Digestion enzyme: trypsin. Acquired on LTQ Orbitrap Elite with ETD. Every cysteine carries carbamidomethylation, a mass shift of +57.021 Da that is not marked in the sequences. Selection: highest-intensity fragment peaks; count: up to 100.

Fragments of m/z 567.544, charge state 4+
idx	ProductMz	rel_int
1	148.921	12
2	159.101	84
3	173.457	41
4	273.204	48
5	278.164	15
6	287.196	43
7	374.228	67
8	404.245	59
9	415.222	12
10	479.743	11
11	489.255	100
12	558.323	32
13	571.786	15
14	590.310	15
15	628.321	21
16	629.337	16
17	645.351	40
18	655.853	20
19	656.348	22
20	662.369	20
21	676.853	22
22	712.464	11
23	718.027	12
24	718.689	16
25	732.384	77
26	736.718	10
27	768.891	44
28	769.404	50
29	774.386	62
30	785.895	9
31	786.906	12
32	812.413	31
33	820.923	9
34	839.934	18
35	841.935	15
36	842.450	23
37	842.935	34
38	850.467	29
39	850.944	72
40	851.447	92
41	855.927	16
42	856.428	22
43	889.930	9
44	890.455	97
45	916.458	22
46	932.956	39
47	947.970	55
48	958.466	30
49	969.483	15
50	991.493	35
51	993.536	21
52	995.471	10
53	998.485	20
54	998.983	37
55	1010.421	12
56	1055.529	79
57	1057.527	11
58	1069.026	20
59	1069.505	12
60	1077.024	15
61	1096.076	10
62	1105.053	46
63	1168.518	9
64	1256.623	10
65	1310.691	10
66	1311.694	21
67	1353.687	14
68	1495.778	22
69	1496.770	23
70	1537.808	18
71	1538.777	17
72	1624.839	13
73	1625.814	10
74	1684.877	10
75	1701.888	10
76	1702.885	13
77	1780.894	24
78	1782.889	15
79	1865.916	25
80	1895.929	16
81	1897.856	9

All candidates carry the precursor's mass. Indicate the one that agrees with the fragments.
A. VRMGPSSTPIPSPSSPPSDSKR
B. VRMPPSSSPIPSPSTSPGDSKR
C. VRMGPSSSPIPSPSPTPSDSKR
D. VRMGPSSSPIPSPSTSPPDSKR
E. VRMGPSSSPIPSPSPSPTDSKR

E
Compare the matched c and z ions: 19 for A, 16 for B, 27 for C, 27 for D and 29 for E.

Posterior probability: 99%
Fragment matches:
  159.101 z1
  273.204 c2
  287.196 z2
  374.228 z3
  404.245 c3
  479.743 z9^2+
  489.255 z4
  558.323 c5
  571.786 z11^2+
  590.310 z5
  645.351 c6
  655.853 c13^2+
  676.853 z13^2+
  718.027 z21^3+
  732.384 c7
  768.891 z15^2+
  774.386 z7
  812.413 z16^2+
  839.934 c17^2+
  855.927 z17^2+
  856.428 z17^2+ 13C
  890.455 c18^2+
  916.458 c9
  932.956 z19^2+
  947.970 c19^2+
  958.466 z9
  991.493 c20^2+
  998.485 z20^2+
  998.983 z20^2+ 13C
  1055.529 z10
  1310.691 c13